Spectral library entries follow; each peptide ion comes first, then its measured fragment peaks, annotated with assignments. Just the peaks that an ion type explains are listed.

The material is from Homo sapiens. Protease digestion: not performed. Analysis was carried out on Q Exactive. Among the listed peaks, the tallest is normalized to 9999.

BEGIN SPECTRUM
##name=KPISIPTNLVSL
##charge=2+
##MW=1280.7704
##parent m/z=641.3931
No.	m/z	intensité	attribution
1	132.102	2805	y1
2	169.098	845	int VS-18
3	181.098	1008	int PT-18
4	187.108	1271	int VS
5	199.108	649	int PT
6	201.123	1055	y2-18
7	219.134	5995	y2
8	339.241	1123	b3
9	417.247	831	b8-18(2+)
10	426.246	2412	b8(2+)
11	525.305	1239	int PTNLV
12	539.354	6235	b5
13	851.501	9999	b8
14	964.584	6884	b9
15	1063.657	4423	b10
END SPECTRUM
Estimated confidence: confident, 99%

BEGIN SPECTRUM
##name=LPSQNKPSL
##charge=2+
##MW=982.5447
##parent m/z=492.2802
No.	m/z	intensité	attribution
1	132.102	1251	y1
2	183.149	593	a2
3	201.123	198	y2-18
4	211.144	440	b2
5	219.134	293	y2
6	295.140	157	int PSQ-18
7	313.150	233	int PSQ
8	316.186	693	y3
9	418.215	139	b8-17(2+)
10	444.281	173	y4
11	458.235	152	int SQNK
12	555.285	638	int PSQNK
13	558.327	437	y5
14	651.350	167	b6-17
15	669.360	376	y6-17
16	686.383	382	y6
17	773.415	2685	y7
18	870.470	9999	y8
END SPECTRUM
Estimated confidence: confident, 99%

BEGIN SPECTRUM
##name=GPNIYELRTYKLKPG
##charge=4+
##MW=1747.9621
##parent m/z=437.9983
No.	m/z	intensité	attribution
1	127.086	1878	a2
2	136.076	1410	immonium Y
3	155.082	784	b2
4	173.092	2583	y2
5	200.139	2049	int NI-28
6	207.639	143	y4(2+)
7	228.135	245	int NI
8	242.186	339	int KL
9	269.126	295	b3
10	301.187	462	y3
11	354.215	362	a4
12	382.211	153	b4
13	414.272	321	y4
14	433.745	203	prec-17(4+)
15	962.583	244	y8
16	1075.664	3269	y9
17	1186.691	482	y10-18
18	1204.705	3635	y10
19	1350.752	383	y11-17
20	1367.766	9286	y11
21	1480.857	1953	y12
22	1577.878	649	y13-17
23	1594.905	772	y13
24	1674.937	1110	y14-17
25	1691.947	9999	y14
END SPECTRUM
Estimated confidence: confident, 99%